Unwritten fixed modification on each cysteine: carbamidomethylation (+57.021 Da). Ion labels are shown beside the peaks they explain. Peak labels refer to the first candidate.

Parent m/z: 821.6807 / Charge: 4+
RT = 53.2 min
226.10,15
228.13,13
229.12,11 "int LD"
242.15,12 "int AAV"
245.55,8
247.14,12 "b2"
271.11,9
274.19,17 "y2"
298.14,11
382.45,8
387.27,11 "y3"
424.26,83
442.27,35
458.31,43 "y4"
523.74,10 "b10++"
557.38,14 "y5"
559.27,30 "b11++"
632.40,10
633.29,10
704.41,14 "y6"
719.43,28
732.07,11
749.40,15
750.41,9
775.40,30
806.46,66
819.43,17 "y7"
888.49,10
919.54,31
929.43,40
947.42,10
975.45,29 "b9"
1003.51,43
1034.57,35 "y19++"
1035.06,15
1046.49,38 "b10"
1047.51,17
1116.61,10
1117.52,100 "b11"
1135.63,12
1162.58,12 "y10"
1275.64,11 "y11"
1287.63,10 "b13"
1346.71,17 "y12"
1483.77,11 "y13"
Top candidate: VFAARDDEAAAVALSSLIHALDDLDM(ox)VAIVR - 0.99
Calculated monoisotopic mass: 3282.6918 Da; Error: +0.6 ppm; Intensity explained: 45%; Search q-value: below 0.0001; Protein: X-ray repair cross-complementing protein 5 (XRCC5, P13010); Location: 364-394; Neutral mass: 3282.694 Da

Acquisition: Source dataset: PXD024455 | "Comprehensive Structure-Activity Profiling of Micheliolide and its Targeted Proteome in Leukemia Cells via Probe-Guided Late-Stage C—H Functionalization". Organism(s): Homo sapiens. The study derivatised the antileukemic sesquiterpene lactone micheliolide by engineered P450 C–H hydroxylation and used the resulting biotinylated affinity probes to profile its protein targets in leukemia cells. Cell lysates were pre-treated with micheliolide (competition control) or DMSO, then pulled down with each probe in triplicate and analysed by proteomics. The sample: strain: M9-ENL1; material: cell lysate; extract: neutravidin pull-down with biotinylated micheliolide probe. The digesting enzyme was trypsin. Spectra were acquired by HCD fragmentation; the instrument was Q Exactive Plus.